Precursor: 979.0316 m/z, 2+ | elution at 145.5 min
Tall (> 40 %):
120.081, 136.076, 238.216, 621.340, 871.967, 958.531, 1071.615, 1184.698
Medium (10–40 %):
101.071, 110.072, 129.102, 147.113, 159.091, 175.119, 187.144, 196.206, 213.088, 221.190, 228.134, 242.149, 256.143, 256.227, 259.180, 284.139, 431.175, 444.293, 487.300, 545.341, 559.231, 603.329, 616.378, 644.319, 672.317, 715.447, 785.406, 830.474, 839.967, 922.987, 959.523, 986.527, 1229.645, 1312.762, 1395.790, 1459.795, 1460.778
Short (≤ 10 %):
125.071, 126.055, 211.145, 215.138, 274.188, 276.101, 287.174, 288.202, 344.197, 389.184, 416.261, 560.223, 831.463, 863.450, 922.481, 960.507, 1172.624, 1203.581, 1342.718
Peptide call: ITPWM[+15.9949]QLIQDVATGLVR, probability 0.99
Modifications: oxidation on M5; Formula: C88H145N23O25S; Calculated mass: 1956.0503 Da; From protein: AAEL004516-PA (AaeL_AAEL004516, A0A1S4F7U2); Location: 251-267; Neutral mass: 1956.049 Da
Peak labels:
imm. Q	101.071
imm. W	159.091
y1	175.119
a2	187.144
b2	215.138
y2	274.188
int M[+15.9949]QL	389.184
int PWM[+15.9949]	431.175
y4	444.293
y5	545.341
int PWM[+15.9949]Q	559.231
y6	616.378
int PWM[+15.9949]QL	672.317
y7	715.447
int PWM[+15.9949]QLI	785.406
y8	830.474
y15-CH4SO++	839.967
y15-NH3++	863.450
y15++	871.967
y9	958.531
y10	1071.615
y11	1184.698
y12	1312.762
y13-CH4SO	1395.790
y13	1459.795

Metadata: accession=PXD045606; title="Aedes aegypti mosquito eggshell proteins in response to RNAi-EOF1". This sample is of Aedes aegypti aegypti origin. Eggshells enriched by Dounce homogenization and filtration, extracted in 6 M guanidine HCl, ethanol precipitated, run 1 cm into SDS-PAGE gel, in-gel trypsin/LysC digestion, Q Exactive Plus nanoESI LC-MS/MS. Conditions of this sample: material: eggshell from mature ovarian follicles; extract: 6 M guanidine hydrochloride extraction, gel band; time: 4 days after blood meal. Peptides were produced with trypsin as the protease. Spectra from Q Exactive Plus.